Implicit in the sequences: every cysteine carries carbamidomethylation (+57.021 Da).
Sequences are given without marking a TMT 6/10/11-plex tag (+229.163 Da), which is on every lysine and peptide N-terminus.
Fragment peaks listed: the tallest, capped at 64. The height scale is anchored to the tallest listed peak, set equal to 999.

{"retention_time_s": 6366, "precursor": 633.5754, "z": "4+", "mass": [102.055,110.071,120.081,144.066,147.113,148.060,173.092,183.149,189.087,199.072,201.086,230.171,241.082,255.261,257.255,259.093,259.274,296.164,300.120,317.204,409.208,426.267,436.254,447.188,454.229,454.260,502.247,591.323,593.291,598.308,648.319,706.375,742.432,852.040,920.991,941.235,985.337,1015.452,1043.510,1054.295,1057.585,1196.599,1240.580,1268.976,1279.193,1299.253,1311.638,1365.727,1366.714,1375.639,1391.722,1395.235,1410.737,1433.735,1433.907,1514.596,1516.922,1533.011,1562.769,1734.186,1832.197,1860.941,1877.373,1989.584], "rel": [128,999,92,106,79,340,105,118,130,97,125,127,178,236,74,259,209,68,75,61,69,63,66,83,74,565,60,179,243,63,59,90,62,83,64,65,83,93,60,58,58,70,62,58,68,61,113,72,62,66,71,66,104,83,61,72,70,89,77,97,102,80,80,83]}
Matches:
1. SHHVAFSAELTHPIENIAAEE, probability 0.85
Elemental formula: C109[13C]4H172N29[15N]O36 | Error: +2.8 ppm | Matched intensity: 41% | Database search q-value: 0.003 | Precursor neutral mass: 2530.272 Da | Specificity: one end was not made by the enzyme | Residues the ladder does not order: V4-E9, L10-E20
Fragment assignments: imm(E) at 102.055 | imm(H) at 110.071 | imm(F) at 120.081 | y1 at 148.060 | intact tag at 230.171 | y2-H2O at 259.093 | b3 2+ at 296.164 | b1 at 317.204 | a2 at 426.267 | b2-H2O at 436.254 | internal PIEN at 454.229 | b2 at 454.260 | b3 at 591.323 | b9 2+ at 598.308 | b11-H2O at 1391.722

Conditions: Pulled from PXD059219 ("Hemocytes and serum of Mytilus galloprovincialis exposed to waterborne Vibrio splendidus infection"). This sample is of Mytilus galloprovincialis origin. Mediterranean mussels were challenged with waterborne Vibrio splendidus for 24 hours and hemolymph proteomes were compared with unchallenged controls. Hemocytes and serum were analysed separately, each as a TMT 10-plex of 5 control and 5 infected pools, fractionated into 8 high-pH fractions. enzyme=trypsin. Which instrument? LTQ Orbitrap Elite.